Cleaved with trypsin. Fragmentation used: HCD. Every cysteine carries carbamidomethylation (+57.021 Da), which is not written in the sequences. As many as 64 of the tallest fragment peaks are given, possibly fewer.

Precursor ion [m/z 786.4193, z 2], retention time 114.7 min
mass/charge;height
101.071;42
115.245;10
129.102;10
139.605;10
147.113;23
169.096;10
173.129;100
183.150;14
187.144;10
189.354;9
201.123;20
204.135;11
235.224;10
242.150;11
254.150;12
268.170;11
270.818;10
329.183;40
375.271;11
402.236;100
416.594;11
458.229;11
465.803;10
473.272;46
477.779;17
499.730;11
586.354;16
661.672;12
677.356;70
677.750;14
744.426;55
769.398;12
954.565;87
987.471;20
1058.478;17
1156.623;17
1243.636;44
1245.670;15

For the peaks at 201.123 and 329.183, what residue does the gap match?
The difference is 128.060, which corresponds to glutamine (Q), residue mass 128.059.

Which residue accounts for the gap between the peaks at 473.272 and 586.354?
Here the gap is 113.082, a match for leucine or isoleucine (L/I) with its residue mass of 113.084.

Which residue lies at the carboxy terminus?
Lysine, symbol K.

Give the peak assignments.
m/z 147.113: y1 +K
m/z 204.135: y2 +G
m/z 402.236: y4 +PT
m/z 473.272: y5 +A
m/z 586.354: y6 +L
m/z 744.426: y8 +SA
m/z 954.565: y10 +PI
m/z 477.779: y10^2+
m/z 1156.623: y12 +N(+0.98)S
m/z 1243.636: y13 +S
m/z 201.123: b2 +TV
m/z 329.183: b3 +Q
m/z 129.102: y1-18
m/z 677.356: y14-18^2+
m/z 173.129: a2
m/z 169.096: AP internal
m/z 101.071: Imm-Q

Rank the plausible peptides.
* TVQSN(+0.98)SPISALAPTGK, 0.99